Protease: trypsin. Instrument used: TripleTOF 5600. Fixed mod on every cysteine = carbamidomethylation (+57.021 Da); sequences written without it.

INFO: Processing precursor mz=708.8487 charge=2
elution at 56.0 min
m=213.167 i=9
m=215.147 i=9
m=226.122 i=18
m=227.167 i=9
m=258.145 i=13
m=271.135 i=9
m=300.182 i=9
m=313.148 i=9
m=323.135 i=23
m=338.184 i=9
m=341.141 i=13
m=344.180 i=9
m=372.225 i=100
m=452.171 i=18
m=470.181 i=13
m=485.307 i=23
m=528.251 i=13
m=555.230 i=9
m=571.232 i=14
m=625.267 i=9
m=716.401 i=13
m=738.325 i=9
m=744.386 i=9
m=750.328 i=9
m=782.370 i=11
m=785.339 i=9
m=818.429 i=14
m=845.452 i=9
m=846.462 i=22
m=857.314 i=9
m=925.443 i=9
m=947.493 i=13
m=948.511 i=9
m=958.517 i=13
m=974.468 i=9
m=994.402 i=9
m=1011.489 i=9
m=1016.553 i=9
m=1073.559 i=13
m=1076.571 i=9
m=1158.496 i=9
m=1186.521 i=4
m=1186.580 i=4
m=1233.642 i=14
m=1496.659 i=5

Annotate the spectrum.
372.225 (y3), 323.135 (b4-H2O), 485.307 (y4), 846.462 (y7), 452.171 (b5-H2O), 571.232 (b6), 258.145 (y2-NH3), 341.141 (b4), 470.181 (b5), 313.148 (a4), 785.339 (b8), 1076.571 (y9)

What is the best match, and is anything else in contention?
[Gln->pyro-Glu]-QAGTETDVFLPQK - 0.90

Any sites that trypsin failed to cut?
There are none.

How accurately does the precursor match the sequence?
The error is -7.3 ppm, given a calculated m/z of 708.8539.

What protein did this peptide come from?
Nidogen 1 (nid1a, A0A8C7NN62), residues 1145 to 1157.

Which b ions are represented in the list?
b4, b5, b6 and b8.